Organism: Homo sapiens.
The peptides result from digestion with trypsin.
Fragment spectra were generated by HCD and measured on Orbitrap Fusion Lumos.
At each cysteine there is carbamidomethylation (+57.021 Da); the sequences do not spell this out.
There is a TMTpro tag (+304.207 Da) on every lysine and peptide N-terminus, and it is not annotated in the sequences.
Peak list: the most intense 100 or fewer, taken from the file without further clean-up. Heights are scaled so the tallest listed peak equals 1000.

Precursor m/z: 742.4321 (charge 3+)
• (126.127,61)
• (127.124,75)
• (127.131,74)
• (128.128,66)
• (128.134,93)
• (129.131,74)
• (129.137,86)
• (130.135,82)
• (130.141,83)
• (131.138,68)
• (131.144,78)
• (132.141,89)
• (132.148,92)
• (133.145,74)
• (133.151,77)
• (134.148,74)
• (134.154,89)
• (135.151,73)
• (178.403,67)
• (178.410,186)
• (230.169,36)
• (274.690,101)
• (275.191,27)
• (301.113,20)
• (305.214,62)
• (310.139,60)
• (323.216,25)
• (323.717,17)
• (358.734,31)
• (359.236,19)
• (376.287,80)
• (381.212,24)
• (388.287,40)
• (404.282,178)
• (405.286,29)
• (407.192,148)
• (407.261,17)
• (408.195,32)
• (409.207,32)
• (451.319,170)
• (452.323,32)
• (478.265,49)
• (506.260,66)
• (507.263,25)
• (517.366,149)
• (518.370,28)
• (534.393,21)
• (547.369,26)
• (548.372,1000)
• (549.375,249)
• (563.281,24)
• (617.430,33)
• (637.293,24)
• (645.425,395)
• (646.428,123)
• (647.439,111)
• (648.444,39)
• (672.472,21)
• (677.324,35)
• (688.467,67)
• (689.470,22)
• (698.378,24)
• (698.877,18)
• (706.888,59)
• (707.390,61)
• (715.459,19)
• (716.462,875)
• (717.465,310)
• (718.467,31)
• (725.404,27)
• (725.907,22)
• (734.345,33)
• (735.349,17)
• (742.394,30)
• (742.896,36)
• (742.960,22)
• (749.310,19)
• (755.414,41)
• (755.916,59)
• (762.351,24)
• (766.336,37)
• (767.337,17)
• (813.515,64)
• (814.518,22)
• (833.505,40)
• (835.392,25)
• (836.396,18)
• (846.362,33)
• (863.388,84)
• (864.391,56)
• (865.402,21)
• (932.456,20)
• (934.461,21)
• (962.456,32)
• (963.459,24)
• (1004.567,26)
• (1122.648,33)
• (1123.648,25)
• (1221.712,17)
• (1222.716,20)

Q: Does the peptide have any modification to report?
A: Modifications to report: none.

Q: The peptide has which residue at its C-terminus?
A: Lysine (K)

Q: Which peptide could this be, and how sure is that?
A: VLQAPPPDVGNGEVPK
Estimated confidence: 0.99
Could also be: none

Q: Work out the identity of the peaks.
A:
tag reporter: 126.13
tag reporter: 127.12
tag reporter: 127.13
tag reporter: 128.13
tag reporter: 128.13
tag reporter: 129.13
tag reporter: 129.14
tag reporter: 130.14
tag reporter: 130.14
tag reporter: 131.14
tag reporter: 131.14
tag reporter: 132.14
tag reporter: 132.15
tag reporter: 133.15
tag reporter: 133.15
tag reporter: 134.15
tag reporter: 134.15
tag reporter: 135.15
y2^2+: 274.69
y2^2+ iso1: 275.19
int(NGE): 301.11
intact tag: 305.21
int(PPD): 310.14
a1: 376.29
b1: 404.28
b1 iso1: 405.29
int(PPPD): 407.19
int(PPPD) iso1: 408.20
int(PPDV): 409.21
y1: 451.32
y1 iso1: 452.32
int(PPPDV): 506.26
int(PPPDV) iso1: 507.26
b2: 517.37
b2 iso1: 518.37
y2: 548.37
y2 iso1: 549.38
int(PPPDVG): 563.28
a3: 617.43
b3: 645.43
b3 iso1: 646.43
y3: 647.44
y3 iso1: 648.44
a4: 688.47
a4 iso1: 689.47
y11-NH3^2+: 698.38
y11-NH3^2+ iso1: 698.88
y11^2+: 706.89
y11^2+ iso1: 707.39
b4: 716.46
b4 iso1: 717.47
b4 iso2: 718.47
y12^2+: 755.41
y12^2+ iso1: 755.92
b5: 813.52
b5 iso1: 814.52
y5: 833.51
y7: 1004.57
b8: 1122.65
b8 iso1: 1123.65
b9: 1221.71
b9 iso1: 1222.72

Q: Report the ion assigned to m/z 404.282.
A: The ion b1 accounts for m/z 404.282: the first residue (V), charge 1+.